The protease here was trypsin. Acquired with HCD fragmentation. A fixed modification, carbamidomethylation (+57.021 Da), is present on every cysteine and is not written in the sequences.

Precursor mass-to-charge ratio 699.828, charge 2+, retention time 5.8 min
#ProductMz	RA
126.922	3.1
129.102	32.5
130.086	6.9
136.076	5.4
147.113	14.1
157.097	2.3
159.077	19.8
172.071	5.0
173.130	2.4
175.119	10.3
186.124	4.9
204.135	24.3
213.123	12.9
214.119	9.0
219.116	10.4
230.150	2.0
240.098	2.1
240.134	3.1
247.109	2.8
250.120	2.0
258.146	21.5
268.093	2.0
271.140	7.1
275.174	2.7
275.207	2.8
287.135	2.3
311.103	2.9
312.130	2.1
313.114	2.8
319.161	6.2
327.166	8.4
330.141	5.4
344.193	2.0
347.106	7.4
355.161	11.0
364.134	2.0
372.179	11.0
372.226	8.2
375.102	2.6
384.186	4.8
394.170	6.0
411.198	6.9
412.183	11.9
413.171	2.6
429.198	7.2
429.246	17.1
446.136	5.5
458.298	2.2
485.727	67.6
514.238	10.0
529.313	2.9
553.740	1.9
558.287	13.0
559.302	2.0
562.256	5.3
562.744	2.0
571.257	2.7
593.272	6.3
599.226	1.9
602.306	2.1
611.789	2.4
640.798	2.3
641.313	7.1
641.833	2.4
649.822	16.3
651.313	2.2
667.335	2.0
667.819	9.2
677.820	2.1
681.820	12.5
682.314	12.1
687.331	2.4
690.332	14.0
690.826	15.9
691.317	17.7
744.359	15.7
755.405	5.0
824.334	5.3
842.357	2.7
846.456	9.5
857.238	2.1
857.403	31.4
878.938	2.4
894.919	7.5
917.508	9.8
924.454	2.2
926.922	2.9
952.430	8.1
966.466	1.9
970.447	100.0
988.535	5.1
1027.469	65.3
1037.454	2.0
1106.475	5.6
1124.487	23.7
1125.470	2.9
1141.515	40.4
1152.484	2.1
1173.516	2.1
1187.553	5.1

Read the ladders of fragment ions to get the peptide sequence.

With a charge of 2+, the precursor at m/z 699.828 amounts to 1397.641 Da as a neutral molecule.

In the y series, reading runs from the C-terminus and begins at water plus a proton (19.018):
y1 147.113: +128.095 = K
y2 204.135: +57.022 = G
y3 275.174: +71.039 = A
y4 372.226: +97.052 = P
y5 429.246: +57.020 = G
y6 558.287: +129.041 = E
y7 687.331: +129.044 = E
y8 744.359: +57.028 = G
y9 857.403: +113.044 = P(+15.99)
y10 970.447: +113.044 = P(+15.99)
y11 1027.469: +57.022 = G
y12 1141.515: +114.046 = N
Interval from the last y ion to the full peptide (MH+): 257.13 = perhaps A + W, or E + K, or R + T (order unknown)

Stepping through the b ions from the N-terminus, beginning from a proton (1.007):
b2 159.077: +158.070 = perhaps A + S, or G + T (order unknown)
b3 258.146: +99.069 = V
b? 1124.487: +866.341 = an unassigned stretch
From the final b ion to the whole peptide (MH+ minus water): 256.15 = perhaps K + Q (order unknown)

Together the steps give <gap 158.070>VNGP[+15.9949]P[+15.9949]GEEGPAGK, with each open stretch written as its mass.

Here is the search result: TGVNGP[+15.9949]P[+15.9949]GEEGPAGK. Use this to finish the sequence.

158.070 Da is TG, whose residues add up to 158.069.
The whole peptide comes to 1397.642 Da, against 1397.641 measured.

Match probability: 90%
Fragment ions: 147.11 y1, 204.14 y2, 275.17 y3, 372.23 y4, 429.25 y5, 558.29 y6, 687.33 y7, 744.36 y8, 857.40 y9, 970.45 y10, 485.73 y10++, 1027.47 y11, 514.24 y11++, 1141.52 y12, 571.26 y12++, 159.08 b2, 258.15 b3, 1124.49 b12, 129.10 y1-H2O, 130.09 y1-NH3, 186.12 y2-H2O, 952.43 y10-H2O, 562.26 y12-H2O++, 562.74 y12-NH3++, 611.79 y13-H2O++, 640.80 y14-NH3++, 240.13 b3-H2O, 355.16 b4-NH3, 411.20 b5-H2O, 412.18 b5-NH3, 824.33 b9-NH3, 1106.48 b12-H2O, 230.15 a3, 690.83 precursor-H2O++, 691.32 precursor-NH3++, 157.10 int GV, 172.07 int NG, 214.12 int VN, 271.14 int GVN, 384.19 int VNGP[+15.9949]